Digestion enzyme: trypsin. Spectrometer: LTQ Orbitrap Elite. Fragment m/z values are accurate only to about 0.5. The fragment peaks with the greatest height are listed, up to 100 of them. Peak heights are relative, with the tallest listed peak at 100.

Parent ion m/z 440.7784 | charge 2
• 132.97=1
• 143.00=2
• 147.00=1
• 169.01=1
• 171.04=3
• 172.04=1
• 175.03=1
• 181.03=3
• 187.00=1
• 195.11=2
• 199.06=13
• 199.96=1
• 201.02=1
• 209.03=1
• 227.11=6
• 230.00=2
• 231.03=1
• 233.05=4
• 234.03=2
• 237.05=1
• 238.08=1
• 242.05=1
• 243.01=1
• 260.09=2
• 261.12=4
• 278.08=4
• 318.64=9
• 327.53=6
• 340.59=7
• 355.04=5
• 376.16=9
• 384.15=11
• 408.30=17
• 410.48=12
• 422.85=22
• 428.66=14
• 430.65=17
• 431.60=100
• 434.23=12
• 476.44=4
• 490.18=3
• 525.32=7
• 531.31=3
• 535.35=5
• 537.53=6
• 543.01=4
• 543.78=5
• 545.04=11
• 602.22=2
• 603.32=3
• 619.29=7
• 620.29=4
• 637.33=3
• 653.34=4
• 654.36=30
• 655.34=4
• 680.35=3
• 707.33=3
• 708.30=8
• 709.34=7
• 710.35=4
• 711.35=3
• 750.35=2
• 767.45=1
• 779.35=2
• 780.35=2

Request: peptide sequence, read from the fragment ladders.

Precursor m/z 440.7784 at 2+ works out to 879.542 Da neutral mass.

y ions: C-terminus first, starting mass water plus a proton (19.018):
y ion 181.03: +162.01 = a gap, left open
y ion 278.08: +97.05 = P
y ion 410.48: +132.40 = a gap, left open
y ion 525.32: +114.84 = D
y ion 654.36: +129.04 = E
From the last y ion to the intact peptide (MH+): 226.19 = a gap that could be E + P, or L/I + L/I

Reading from the N-terminal end, the b series starts at a proton (1.007):
b2 227.11: +226.10 = a gap that could be E + P, or L/I + L/I
b ion 603.32: +376.21 = a gap, left open
Between the last b ion and the whole peptide (MH+ - H2O): 259.22 = a gap that could be C + R, or K/Q + M

Together the steps give <gap 226.10>ED<gap 132.40>P<gap 162.01>, with each open stretch written as its mass.

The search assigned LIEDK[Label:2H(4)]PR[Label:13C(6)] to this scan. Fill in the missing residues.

LI weighs 226.168, for the gap of 226.10.
K[Label:2H(4)] weighs 132.120, for the gap of 132.40.
R[Label:13C(6)] weighs 162.121, for the gap of 162.01.
The peptide's calculated mass is 879.542 Da.

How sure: high
Labelled peaks: p-H2O++ (431.60), y5 (654.36), a2 (199.06), y3 (410.48), y6++ (384.15), y5-H2O++ (318.64), y4 (525.32), b2 (227.11), y2-NH3 (261.12), y5 iso1 (655.34), y2 (278.08), y1 (181.03), y5-NH3 (637.33), b5 (603.32)